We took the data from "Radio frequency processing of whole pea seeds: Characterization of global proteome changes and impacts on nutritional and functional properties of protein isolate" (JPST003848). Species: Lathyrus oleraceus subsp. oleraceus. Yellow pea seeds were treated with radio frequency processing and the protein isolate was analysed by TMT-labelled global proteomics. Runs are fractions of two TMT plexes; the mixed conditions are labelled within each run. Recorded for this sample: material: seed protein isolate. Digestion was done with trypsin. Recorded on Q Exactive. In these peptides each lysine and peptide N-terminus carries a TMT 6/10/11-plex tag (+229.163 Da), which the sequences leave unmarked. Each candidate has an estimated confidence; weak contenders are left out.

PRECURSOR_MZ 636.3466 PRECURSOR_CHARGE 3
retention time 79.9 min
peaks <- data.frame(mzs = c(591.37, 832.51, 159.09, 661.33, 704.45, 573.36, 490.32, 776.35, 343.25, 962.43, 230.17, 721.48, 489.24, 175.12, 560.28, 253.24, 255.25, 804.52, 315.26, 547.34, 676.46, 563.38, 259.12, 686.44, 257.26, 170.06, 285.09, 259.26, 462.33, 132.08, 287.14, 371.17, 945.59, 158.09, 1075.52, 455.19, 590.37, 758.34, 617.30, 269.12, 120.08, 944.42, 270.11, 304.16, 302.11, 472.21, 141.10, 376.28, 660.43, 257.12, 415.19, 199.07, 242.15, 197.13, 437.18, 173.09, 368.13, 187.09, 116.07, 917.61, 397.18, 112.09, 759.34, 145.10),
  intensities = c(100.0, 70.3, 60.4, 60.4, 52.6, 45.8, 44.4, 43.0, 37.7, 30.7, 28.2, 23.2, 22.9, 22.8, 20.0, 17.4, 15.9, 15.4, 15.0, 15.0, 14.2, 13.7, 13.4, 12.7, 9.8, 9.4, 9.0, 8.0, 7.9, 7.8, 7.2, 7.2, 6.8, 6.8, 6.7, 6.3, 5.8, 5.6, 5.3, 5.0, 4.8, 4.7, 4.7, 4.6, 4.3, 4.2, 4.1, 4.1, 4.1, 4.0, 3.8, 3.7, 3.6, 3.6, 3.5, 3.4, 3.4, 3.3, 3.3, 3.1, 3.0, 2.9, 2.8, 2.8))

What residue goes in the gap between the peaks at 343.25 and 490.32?
Subtraction gives 147.07, which matches the residue mass of phenylalanine (F) (147.07).

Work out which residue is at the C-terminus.
Arginine (R).

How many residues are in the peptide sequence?
It has 14 residues.

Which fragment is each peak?
ion	m/z
y1	175.12
y2	304.16
y4	489.24
y5	560.28
y6	661.33
y7	776.35
y8	962.43
y9	1075.52
b1	343.25
b2	490.32
b3	591.37
b4	704.45
b5	832.51
b6	945.59
y1-NH3	158.09
y2-NH3	287.14
y3-NH3	415.19
y4-NH3	472.21
y7-H2O	758.34
y8-H2O	944.42
b3-H2O	573.36
b4-H2O	686.44
a1	315.26
a2	462.33
a3	563.38
a4	676.46
a5	804.52
a6	917.61
int. TA-CO	145.10
int. TA	173.09
int. LQ	242.15
int. AGQ	257.12
int. WD	302.11
Imm-R-NH3	112.09
Imm-F	120.08
Imm-W	159.09
tag ion	230.17

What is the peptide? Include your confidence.
LFTLQIWDTAGQER [0.99]

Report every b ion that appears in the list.
b1, b2, b3, b4, b5 and b6.

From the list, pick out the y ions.
y1, y2, y4, y5, y6, y7, y8 and y9.

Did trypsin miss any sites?
No, none.

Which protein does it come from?
Ras-related protein Rab7 (P31022, Pisum sativum), residues 56 to 69; number of other genes with the same peptide: 1.